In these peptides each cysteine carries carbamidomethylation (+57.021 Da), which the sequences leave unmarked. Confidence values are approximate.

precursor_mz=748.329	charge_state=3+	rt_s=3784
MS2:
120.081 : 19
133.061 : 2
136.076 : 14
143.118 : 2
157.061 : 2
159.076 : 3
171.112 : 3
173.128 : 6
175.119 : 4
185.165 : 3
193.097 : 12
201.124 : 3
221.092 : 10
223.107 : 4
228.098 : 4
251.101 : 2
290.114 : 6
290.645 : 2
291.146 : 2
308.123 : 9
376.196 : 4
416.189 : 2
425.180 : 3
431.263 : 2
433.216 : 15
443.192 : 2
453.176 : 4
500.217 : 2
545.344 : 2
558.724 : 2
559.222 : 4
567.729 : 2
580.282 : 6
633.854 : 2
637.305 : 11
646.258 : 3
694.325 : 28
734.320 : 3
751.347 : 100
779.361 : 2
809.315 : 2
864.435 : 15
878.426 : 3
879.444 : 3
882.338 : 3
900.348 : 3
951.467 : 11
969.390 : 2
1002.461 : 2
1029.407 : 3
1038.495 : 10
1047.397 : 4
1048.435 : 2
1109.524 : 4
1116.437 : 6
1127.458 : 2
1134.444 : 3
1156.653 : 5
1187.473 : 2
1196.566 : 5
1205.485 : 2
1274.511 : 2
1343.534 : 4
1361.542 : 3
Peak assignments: y1+ +R = 175.12; y4+ +GGS = 376.20; y5+ +G = 433.22; y6+ +F = 580.28; y6++ = 290.65; y7+ +G = 637.31; y8+ +G = 694.33; y9+ +G = 751.35; y10+ +L = 864.44; y11+ +S = 951.47; y12+ +S = 1038.50; y13+ +A = 1109.52; y14+ +S = 1196.57; b2+ +GY = 221.09; b3+ +S = 308.12; b11+ = 900.35; b13+ +FS = 1134.44; b14+ +A = 1205.49; y5-NH3+ = 416.19; y9-NH3+ = 734.32; b3-H2O+ = 290.11; b4-H2O+ = 453.18; b11-H2O+ = 882.34; b12-H2O+ = 1029.41; b13-H2O+ = 1116.44; b14-H2O+ = 1187.47; b15-H2O+ = 1274.51; b16-H2O+ = 1361.54; a2+ = 193.10; LG-CO internal = 143.12; SA internal = 159.08; LG internal = 171.11; SL-CO internal = 173.13; SL internal = 201.12; YS-CO internal = 223.11; YS internal = 251.10; Imm-F = 120.08; Imm-Y = 136.08
Candidate: GYSYGGGSGGGFSASSLGGGFGGGSR
Probability correct: 99%
Modifications: none
Elemental formula: C95H135N29O35
Explained intensity: 84%
Protein match: Keratin, type I cytoskeletal 9 (KRT9, P35527)
Location: 70-95
Organism: Homo sapiens
Measured neutral mass: 2241.965 Da
Cleavage: one end was not made by the enzyme

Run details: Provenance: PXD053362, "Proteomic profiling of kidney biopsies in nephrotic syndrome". The sample material stems from Homo sapiens. Sample conditions: material: laser-microdissected kidney biopsy tissue (FFPE); clinical group: idiopathic nephrotic syndrome. Peptides were produced with trypsin as the protease. The fragmentation method was HCD, and the measurements were made on Orbitrap Exploris 480.